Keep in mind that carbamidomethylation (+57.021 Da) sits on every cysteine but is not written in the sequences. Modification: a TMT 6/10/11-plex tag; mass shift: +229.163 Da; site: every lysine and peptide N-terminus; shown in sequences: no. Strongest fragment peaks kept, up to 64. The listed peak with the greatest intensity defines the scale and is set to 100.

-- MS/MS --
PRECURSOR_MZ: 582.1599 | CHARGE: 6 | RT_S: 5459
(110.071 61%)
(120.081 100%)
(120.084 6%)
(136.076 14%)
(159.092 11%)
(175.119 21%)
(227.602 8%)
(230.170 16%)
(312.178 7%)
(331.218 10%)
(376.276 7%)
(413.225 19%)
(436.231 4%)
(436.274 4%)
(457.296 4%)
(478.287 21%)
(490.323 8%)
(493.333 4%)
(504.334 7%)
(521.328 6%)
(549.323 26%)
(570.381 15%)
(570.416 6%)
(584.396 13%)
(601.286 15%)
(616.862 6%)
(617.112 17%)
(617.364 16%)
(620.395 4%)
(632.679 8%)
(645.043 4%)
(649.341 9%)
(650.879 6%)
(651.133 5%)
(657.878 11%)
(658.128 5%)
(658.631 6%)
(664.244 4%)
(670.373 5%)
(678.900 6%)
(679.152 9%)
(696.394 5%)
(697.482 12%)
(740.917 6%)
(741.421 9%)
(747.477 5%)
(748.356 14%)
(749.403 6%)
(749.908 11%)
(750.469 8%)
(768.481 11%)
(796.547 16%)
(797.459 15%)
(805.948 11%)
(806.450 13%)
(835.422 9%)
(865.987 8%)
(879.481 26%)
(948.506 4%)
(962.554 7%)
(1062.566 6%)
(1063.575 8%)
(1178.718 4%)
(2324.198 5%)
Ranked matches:
1. TFAFTGPNRYLLFHLVKYIFGMTHR (99%)
Modifications: only the fixed ones; Elemental formula: C162[13C]8H253N39[15N]2O36S; Calculated mass: 3486.9157 Da; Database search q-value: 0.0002; Protein: NADH dehydrogenase [ubiquinone] 1 alpha subcomplex subunit 9, mitochondrial (Ndufa9, Q9DC69); Position in protein: 262-286; Taxon: Mus musculus; Measured neutral mass: 3486.916 Da
Peak identities:
120.081	immonium F
110.071	immonium H
549.323	b3
879.481	b13(2+)
478.287	b2
175.119	y1
413.225	y3
230.170	cleaved tag
601.286	y5
797.459	y11(2+)
748.356	y6
136.076	immonium Y
806.450	b12(2+) iso1
805.948	b12(2+)
749.908	b11(2+) iso1
331.218	b1
741.421	y10(2+) iso1
865.987	y12(2+)
312.178	y2
521.328	a3
740.917	y10(2+)
749.403	b11(2+)
570.416	internal LVK
696.394	b4
620.395	internal VKY

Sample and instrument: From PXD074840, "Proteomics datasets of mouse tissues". Derived from Mus musculus. Recorded for this sample: strain: C57BL/6N; sex: male and female mixed in TMT set. Protease used: trypsin. Acquired on Orbitrap Exploris 240 with HCD.